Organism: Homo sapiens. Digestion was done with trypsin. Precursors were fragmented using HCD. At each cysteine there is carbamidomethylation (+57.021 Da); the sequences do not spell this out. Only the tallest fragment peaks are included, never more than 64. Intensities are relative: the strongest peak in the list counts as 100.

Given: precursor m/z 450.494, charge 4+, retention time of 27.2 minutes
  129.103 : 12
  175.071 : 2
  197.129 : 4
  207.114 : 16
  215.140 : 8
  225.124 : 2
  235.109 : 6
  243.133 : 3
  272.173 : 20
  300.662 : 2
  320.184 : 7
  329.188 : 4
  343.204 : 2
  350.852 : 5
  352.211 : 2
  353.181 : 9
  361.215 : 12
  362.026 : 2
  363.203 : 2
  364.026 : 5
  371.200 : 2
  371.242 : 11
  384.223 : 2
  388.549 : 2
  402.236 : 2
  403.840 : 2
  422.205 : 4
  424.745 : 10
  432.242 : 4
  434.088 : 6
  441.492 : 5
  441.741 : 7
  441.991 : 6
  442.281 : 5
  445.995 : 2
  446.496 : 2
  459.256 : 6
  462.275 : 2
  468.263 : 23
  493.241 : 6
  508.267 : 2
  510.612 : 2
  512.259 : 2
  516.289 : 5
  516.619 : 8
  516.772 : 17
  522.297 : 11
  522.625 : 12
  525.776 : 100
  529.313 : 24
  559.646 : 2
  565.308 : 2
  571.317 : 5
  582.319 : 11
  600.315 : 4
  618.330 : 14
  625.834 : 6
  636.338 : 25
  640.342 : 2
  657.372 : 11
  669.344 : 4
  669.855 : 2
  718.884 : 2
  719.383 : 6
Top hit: SFKVSSIDSSEQKKTK
ID confidence: 99%
Lower-ranked matches: none in contention
Modifications: none
Elemental formula: C77H131N21O28
Bonds covered: 9 of 15
Protein match: Rho GTPase-activating protein 12 (ARHGAP12, Q8IWW6)
Protein positions: 612-627
Ions assigned:
525.776	y9++
636.338	b6+
468.263	y8++
516.772	y9-H2O++
207.114	a2+
618.330	b6-H2O+
129.103	y1-H2O+
582.319	y10++
522.297	y14+++
424.745	y7++
625.834	y11++
235.109	b2+
459.256	y8-H2O++
350.852	y9+++
571.317	y15+++
669.344	y12++
402.236	internal KVSS
388.549	y10+++
445.995	precursor-H2O++++
462.275	b4+
718.884	y13++
363.203	b3+
175.071	internal SS